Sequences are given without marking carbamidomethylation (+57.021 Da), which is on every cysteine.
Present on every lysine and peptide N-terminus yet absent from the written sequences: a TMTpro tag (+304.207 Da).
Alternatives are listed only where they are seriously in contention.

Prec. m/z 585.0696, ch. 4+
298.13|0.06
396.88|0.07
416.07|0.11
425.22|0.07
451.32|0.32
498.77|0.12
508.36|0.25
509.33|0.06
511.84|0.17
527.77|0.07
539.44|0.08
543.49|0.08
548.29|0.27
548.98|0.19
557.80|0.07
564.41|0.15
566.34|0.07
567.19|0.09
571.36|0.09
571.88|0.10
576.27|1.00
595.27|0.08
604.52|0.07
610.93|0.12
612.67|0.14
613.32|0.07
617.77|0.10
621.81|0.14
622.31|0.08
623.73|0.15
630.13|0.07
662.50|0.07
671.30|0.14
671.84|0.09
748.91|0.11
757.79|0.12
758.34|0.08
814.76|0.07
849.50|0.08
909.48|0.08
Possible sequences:
1. TLDGTGFVQYGALDSGK [almost certain]
Elemental formula: C92[13C]14H167N21[15N]4O33
Theoretical neutral mass: 2336.2509 Da
Mass error: -0.7 ppm
Matched intensity: 38%
Organism: Streptomyces formicae
Stretches of unproven order: T1-G6, Y10-A12, L13-D14
Ions assigned: 451.32 -> y1 | 548.29 -> b8++ | 508.36 -> y2 | 612.67 -> b9++ | 621.81 -> y9++ | 671.30 -> y10++ | 757.79 -> b12++ | 748.91 -> b12-H2O++ | 539.44 -> b8-H2O++ | 595.27 -> y3 | 849.50 -> b6 | 662.50 -> y10-H2O++ | 557.80 -> y8++ | 298.13 -> y3++ | 509.33 -> y2 13C

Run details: The sample material stems from Streptomyces formicae. Sample details: material: whole-cell biomass; medium: SFM agar; time: 5 days growth. Protein digestion was performed with trypsin. Acquisition details: instrument Orbitrap Eclipse, fragmentation CID. Expect fragment mass errors of up to 0.5 m/z.